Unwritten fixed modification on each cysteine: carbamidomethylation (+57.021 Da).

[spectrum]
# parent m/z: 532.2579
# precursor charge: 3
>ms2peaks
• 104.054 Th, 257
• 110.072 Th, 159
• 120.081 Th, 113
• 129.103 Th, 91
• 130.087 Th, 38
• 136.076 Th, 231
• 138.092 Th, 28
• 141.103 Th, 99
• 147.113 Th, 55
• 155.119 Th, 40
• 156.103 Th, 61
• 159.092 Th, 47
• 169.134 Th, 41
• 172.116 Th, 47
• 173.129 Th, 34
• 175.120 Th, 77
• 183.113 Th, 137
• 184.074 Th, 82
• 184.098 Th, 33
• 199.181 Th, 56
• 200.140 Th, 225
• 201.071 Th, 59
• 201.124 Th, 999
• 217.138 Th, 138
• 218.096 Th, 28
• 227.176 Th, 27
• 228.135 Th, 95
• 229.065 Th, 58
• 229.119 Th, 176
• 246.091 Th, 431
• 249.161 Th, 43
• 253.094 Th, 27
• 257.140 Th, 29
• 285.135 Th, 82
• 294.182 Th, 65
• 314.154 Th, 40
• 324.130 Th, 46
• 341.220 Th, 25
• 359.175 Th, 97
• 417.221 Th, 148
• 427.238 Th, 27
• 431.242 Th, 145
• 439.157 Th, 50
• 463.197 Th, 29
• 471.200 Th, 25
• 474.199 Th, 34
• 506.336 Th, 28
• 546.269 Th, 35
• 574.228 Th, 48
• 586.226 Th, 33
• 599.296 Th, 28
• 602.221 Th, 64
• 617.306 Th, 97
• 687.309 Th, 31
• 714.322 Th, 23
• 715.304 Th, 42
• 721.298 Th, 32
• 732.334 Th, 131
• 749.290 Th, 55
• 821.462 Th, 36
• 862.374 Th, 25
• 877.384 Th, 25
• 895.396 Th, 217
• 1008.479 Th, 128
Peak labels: {"104.054": "imm. M", "110.072": "imm. H", "120.081": "imm. F", "129.103": "y1-H2O+", "130.087": "y1-NH3+", "136.076": "imm. Y", "147.113": "y1+", "199.181": "int. IL-CO", "200.140": "int. NI-CO", "201.124": "a2+", "218.096": "int. MN-CO", "227.176": "int. IL", "228.135": "int. NI", "229.119": "b2+", "246.091": "int. MN", "253.094": "int. DH", "257.140": "int. HF-CO", "285.135": "int. HF", "294.182": "y2+", "324.130": "int. ADH", "341.220": "int. NIL", "359.175": "int. LMN", "431.242": "y3+", "439.157": "int. DADH", "471.200": "int. ADHF", "474.199": "b4+", "546.269": "y4+", "599.296": "y5-H2O+", "617.306": "y5+", "714.322": "y6-H2O+", "715.304": "y6-NH3+", "732.334": "y6+", "877.384": "y7-H2O+", "895.396": "y7+", "1008.479": "y8+"}
ID: DLMNILYDADHFK, probability 99%
Chemical formula: C72H107N17O22S
Explained intensity: 73%
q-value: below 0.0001
Neutral mass: 1593.752 Da
Residues whose order the peaks leave open: D1-L2, M3-N4

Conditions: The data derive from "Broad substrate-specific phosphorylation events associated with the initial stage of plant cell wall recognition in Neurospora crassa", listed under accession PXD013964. The sample analysed here came from Neurospora crassa. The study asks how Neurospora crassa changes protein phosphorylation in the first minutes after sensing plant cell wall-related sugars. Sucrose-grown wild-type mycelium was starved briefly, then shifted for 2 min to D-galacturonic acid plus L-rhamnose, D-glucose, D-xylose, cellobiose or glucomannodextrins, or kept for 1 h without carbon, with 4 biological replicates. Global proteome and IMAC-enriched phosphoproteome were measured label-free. Experimental condition: strain: FGSC 2489; genotype: wild type; medium: Vogel's salts, pre-grown on 2% sucrose; treatment: D-xylose; dose: 2 mM; time: 2 minute. Protein digestion was performed with trypsin. Instrument | Q Exactive.